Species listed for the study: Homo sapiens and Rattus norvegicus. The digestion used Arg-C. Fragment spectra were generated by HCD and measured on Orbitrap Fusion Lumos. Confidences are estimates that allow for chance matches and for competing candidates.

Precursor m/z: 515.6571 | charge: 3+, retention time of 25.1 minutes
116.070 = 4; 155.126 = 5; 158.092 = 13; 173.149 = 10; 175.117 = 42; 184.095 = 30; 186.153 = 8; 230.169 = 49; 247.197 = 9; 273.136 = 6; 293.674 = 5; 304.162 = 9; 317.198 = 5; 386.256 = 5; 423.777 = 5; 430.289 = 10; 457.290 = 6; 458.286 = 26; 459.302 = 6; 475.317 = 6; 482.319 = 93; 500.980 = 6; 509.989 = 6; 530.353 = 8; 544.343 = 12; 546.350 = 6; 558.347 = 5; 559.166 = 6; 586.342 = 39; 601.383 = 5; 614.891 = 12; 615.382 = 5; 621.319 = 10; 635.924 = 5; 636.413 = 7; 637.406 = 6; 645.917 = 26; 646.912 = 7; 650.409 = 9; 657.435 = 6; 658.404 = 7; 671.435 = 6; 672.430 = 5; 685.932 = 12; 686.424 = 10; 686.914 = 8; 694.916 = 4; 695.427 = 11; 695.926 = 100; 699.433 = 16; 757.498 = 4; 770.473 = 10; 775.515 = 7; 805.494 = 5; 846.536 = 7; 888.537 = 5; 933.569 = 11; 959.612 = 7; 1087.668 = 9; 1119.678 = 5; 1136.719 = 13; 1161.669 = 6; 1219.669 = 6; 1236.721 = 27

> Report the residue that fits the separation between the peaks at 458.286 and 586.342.
The gap equals 128.056 and corresponds to glutamine (Q), which has a residue mass of 128.059.

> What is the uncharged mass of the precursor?
The neutral mass is 1543.949 Da, from (m/z − 1.00728) × 3.

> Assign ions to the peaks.
* 175.117 = y1 +R
* 317.198 = y3 +AA
* 775.515 = y5 +TK(tmt)
* 846.536 = y6 +A
* 423.777 = y6++
* 959.612 = y7 +L
* 1087.668 = y8 +Q
* 544.343 = y8++
* 458.286 = b1 +(tmt)-K(succ)
* 586.342 = b2 +Q
* 293.674 = b2++
* 699.433 = b3 +L
* 770.473 = b4 +A
* 614.891 = b6++ +TK(tmt)
* 650.409 = b7++ +A
* 685.932 = b8++ +A
* 158.092 = y1-NH3
* 657.435 = y4-NH3
* 757.498 = y5-H2O
* 430.289 = a1
* 558.347 = a2
* 671.435 = a3
* 509.989 = precursor-NH3+++
* 530.353 = int ATK(tmt)
* 230.169 = tag ion

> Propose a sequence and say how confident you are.
(tmt)-K(succ)QLATK(tmt)AAR (confidence 90%)

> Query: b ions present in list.
b1, b2, b3, b4, b6, b7 and b8.

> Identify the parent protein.
Histone H3.3 (H3-3A, P84243, Homo sapiens), residues 19 to 27 (shared; other genes: 9).

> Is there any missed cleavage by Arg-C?
Missed sites: 0.